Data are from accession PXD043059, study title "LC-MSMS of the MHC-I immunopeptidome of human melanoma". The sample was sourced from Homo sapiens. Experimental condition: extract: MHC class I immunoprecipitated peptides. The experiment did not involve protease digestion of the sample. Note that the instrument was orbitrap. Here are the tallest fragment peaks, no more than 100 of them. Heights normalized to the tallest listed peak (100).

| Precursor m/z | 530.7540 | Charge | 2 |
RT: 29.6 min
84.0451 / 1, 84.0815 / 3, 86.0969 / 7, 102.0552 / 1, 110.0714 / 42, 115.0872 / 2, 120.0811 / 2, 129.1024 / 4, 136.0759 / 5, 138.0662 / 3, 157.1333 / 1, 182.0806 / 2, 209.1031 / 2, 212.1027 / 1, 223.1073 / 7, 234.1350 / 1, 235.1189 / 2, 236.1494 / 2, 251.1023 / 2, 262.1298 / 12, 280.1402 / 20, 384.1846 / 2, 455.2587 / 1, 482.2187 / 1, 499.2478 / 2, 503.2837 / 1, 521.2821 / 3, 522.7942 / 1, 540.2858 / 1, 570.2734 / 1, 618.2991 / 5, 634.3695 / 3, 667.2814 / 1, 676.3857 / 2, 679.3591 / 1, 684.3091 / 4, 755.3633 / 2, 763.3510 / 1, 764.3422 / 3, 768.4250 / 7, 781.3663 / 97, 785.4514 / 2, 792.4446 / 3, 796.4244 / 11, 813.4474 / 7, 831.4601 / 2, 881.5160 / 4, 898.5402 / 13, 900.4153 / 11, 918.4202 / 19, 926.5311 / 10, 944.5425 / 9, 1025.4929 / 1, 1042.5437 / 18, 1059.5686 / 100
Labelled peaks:
y1 +Y	182.0806
y4 +MRT	570.2734
y5 +N	684.3091
y6 +P	781.3663
y7 +H	918.4202
b3 +AAH	280.1402
y5-NH3	667.2814
y6-H2O	763.3510
y6-NH3	764.3422
y7-H2O	900.4153
b3-H2O	262.1298
a2	115.0872
int AH	209.1031
int PN	212.1027
int HP	235.1189
Imm-H	110.0714
Imm-Y	136.0759
Assignment: AAHPNMRTY (confident)
Modified residues: none
Chemical formula: C45H69N15O13S
Calculated mass: 1059.4920 Da
Precursor mass error: +1.4 ppm
Matched intensity: 48%
Residues whose order the peaks leave open: M6-T8